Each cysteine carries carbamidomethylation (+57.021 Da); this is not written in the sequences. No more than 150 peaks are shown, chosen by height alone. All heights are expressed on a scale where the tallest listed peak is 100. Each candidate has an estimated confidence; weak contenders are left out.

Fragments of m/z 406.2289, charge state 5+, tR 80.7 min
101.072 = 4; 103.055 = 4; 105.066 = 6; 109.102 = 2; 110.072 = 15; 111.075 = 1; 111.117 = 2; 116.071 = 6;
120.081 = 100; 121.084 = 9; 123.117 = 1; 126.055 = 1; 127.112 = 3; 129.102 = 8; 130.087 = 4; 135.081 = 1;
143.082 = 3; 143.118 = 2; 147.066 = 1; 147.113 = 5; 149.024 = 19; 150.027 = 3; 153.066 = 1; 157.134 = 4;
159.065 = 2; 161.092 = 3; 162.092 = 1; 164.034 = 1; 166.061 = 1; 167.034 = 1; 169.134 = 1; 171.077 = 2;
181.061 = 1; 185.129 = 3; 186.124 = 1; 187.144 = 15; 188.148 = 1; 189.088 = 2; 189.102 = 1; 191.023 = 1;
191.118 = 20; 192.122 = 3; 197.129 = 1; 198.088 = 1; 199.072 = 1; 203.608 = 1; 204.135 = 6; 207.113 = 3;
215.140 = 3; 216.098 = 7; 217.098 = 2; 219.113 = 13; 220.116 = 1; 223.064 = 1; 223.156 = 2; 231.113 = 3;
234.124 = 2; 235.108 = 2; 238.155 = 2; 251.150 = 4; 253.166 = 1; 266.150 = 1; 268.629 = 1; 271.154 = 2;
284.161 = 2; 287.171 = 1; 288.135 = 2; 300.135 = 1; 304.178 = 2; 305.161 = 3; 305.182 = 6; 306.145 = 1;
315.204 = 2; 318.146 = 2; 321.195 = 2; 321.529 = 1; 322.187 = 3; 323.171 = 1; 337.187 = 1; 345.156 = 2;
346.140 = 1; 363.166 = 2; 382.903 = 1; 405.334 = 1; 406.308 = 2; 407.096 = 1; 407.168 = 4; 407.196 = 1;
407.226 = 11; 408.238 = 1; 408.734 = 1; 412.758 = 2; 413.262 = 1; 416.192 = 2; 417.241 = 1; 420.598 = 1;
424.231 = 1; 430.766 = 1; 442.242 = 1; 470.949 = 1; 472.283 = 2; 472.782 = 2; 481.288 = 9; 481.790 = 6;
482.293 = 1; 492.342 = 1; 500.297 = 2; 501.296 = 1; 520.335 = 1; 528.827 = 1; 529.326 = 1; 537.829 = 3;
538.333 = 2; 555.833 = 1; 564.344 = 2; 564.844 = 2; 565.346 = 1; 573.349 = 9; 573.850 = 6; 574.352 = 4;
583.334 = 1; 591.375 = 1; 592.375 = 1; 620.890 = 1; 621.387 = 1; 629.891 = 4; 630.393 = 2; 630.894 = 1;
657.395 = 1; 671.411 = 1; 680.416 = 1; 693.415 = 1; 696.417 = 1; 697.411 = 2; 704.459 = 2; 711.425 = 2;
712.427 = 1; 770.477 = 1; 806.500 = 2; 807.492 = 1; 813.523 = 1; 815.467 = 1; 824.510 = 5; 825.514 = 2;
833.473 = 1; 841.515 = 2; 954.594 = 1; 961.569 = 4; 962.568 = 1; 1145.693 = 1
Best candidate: AFSQFSTLALHLRIHTGK
Estimated confidence: 0.99
PTMs: none; Calculated monoisotopic mass: 2026.1112 Da; Explained intensity: 72%; Source protein: Zinc finger protein OZF (ZNF146, Q15072); Residues: 248-265; Protein's organism: Homo sapiens; Observed mass: 2026.108 Da
Ion assignments: imm. F 120.08 | a2 191.12 | imm. H 110.07 | int TL-CO 187.14 | b2 219.11 | imm. F 13C 121.08 | y10^2 573.35 | y8^2 481.29 | y1-H2O 129.10 | int SQ 216.10 | y10^2 13C 573.85 | y8^2 13C 481.79 | y3 305.18 | y2 204.14 | y7 824.51 | y1 147.11 | int LH 251.15 | y8 961.57 | int LA-CO 157.13 | y1-NH3 130.09 | y11^2 629.89 | y10^2 13C2 574.35 | imm. Q 101.07 | int FS-CO 207.11 | int ALH 322.19 | a2 13C 192.12 | int ST-CO 161.09 | int TL 215.14 | y9^2 537.83 | int LA 185.13 | y11^2 13C 630.39 | int ST-H2O 171.08 | b4-H2O 416.19 | int ST 189.09 | int FS 235.11 | y7 13C 825.51 | y6 711.43 | y9^2 13C 538.33 | int LH-CO 223.16 | y10-H2O^2 564.34 | int FS-H2O 217.10 | int FSQ-H2O 345.16 | y7^2 412.76 | y7-H2O 806.50 | y10-H2O^2 13C 564.84 | b3-H2O 288.14 | y8-H2O^2 472.28 | y8^3 321.20 | int FSQ 363.17 | y4 442.24 | y10-H2O^2 13C2 565.35 | y10 1145.69 | b2 13C 220.12 | y9-H2O^2 13C 529.33 | y11^2 13C2 630.89 | y4-H2O 424.23 | b3 306.15 | y8^2 13C2 482.29 | y9-H2O^2 528.83 | y8 13C 962.57 | y8^3 13C 321.53 | y3-H2O 287.17 | int LHLR 520.34 | int TL-CO 13C 188.15 | imm. H 13C 111.08 | y2-H2O 186.12 | int SQ-H2O 198.09 | int TL-H2O 197.13 | y6-H2O 693.42 | y12^2 680.42 | y12-H2O^2 671.41 | y11-H2O^2 13C 621.39 | y6 13C 712.43 | y7^2 13C 413.26 | y11-H2O^2 620.89

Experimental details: The sample was prepared from Homo sapiens. Sample details: material: cells; method: Q Exactive LC-MS/MS. Dissociation method: HCD.